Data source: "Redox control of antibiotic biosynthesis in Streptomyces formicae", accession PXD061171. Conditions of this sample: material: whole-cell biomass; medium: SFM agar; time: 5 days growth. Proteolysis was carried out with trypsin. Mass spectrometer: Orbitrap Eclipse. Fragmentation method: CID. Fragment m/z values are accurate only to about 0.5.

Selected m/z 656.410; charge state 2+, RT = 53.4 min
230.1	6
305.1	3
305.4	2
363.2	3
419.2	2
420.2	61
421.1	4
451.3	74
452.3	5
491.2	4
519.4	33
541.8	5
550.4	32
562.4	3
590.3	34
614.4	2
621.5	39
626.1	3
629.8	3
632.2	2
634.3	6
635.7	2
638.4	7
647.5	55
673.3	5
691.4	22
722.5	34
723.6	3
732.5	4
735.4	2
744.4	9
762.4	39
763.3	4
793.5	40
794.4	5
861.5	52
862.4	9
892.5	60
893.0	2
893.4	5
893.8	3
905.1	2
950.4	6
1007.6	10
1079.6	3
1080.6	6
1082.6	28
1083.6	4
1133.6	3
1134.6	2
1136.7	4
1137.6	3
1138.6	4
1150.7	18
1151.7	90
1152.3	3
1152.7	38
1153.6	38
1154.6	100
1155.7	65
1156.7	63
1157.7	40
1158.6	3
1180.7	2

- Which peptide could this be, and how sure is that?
  (+304.21)-DVATAVK(+304.21)
Match confidence: 0.99

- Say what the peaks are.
  451.3: y1; 420.2: b1; 892.5: y6; 647.5: prec-18^2+; 861.5: b6; 793.5: y5; 621.5: y3; 762.4: b5; 722.5: y4; 590.3: b3; 519.4: b2; 550.4: y2; 691.4: b4; 862.4: b6 13C; 744.4: b5-18; 452.3: y1 13C; 794.4: y5 13C; 673.3: b4-18; 491.2: a2; 421.1: b1 13C; 763.3: b5 13C; 723.6: y4 13C; 562.4: a3

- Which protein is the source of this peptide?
  Small ribosomal subunit protein bS18 (rpsR, A0A291QC60), residues 57 to 63.

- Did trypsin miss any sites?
  It has none.

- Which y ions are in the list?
  y1, y2, y3, y4, y5 and y6.